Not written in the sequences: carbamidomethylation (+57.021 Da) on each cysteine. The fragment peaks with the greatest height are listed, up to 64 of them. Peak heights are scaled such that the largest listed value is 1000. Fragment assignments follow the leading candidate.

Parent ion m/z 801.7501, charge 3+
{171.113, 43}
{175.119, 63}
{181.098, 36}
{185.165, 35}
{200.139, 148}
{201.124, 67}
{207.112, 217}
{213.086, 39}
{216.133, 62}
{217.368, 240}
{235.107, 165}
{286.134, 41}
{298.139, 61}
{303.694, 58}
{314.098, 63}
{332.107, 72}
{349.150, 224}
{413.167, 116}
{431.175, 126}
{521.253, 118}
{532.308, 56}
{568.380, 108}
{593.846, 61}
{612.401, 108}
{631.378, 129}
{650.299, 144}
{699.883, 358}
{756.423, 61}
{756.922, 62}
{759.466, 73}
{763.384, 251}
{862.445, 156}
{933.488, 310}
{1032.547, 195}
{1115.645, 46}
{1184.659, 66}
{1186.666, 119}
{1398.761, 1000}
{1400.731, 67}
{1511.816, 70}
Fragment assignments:
175.119  y1
216.133  y3^2
532.308  y4
631.378  y5
759.466  y6
1115.645  y9
1186.666  y10
593.846  y10^2
1398.761  y12
699.883  y12^2
756.423  y13^2
235.107  b2
349.150  b3
207.112  a2
201.124  int. TV
213.086  int. PD
314.098  int. DDT-H2O
332.107  int. DDT
413.167  int. PDAE
431.175  int. DDTV
756.922  y13^2 13C
Sequence: YANLDDTVIPDAENLKVTLE[Methyl]R (very likely)
Modifications: methylation on E20 | Molecular formula: C105H171N27O37 | Precursor error: -1.8 ppm | Share of listed intensity explained: 59% | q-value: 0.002 | Protein: 2,3-bisphosphoglycerate-dependent phosphoglycerate mutase (gpmA, P59161) | Protein positions: 138-158 | Residues whose order the peaks leave open: Y1-A2, L4-V8, P10-D11, E13-L15, L19-E20

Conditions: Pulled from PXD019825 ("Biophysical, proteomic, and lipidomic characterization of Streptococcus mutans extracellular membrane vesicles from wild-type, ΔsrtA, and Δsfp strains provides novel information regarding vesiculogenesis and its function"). Organism of origin: Streptococcus mutans serotype C. Recorded for this sample: material: cytoplasmic membrane; medium: Terleckyj defined medium; genotype: sfp deletion. The peptides result from digestion with trypsin. Which instrument? Q Exactive HF.